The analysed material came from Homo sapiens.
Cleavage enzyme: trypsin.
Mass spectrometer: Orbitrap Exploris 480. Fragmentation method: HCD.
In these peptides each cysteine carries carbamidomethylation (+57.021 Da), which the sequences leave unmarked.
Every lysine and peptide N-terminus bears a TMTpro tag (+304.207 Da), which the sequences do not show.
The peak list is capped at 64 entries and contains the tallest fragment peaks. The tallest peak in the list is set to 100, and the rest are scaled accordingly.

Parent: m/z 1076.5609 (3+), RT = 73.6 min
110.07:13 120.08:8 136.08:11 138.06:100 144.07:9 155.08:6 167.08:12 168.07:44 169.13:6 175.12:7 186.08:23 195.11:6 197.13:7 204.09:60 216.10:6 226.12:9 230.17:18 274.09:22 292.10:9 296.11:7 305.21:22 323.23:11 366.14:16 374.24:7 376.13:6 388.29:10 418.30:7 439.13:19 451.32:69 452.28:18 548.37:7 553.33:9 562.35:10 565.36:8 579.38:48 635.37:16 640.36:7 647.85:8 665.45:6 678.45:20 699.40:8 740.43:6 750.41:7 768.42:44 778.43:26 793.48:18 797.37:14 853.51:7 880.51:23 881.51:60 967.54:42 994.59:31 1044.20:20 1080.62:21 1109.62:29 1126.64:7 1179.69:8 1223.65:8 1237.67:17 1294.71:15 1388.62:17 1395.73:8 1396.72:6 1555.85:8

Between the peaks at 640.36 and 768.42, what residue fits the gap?
Gap: 128.06 | Match: glutamine (Q) | Residue mass: 128.06

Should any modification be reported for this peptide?
No, none.

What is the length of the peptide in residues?
Peptide length = 23 residues.

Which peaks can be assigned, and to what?
120.08 [F immonium], 136.08 [Y immonium], 216.10 [internal SQ], 305.21 [tag ion], 376.13 [internal SQC], 439.13 [internal CYD], 451.32 [y1], 452.28 [b1], 553.33 [b2], 562.35 [y2-NH3], 579.38 [y2], 640.36 [b3], 678.45 [y3], 740.43 [a4], 750.41 [b4-H2O], 768.42 [b4], 793.48 [y4], 853.51 [a5], 880.51 [y5], 881.51 [b5], 967.54 [y6], 994.59 [b6], 1080.62 [y7], 1109.62 [b7], 1179.69 [y8], 1237.67 [b8], 1395.73 [b10]

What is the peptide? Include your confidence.
FTSQLLDQGTSQCYDVLSSDVQK (0.90)

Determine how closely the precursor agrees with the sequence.
The computed m/z is 1076.5510; the error is therefore +9.2 ppm.

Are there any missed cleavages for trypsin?
None were missed.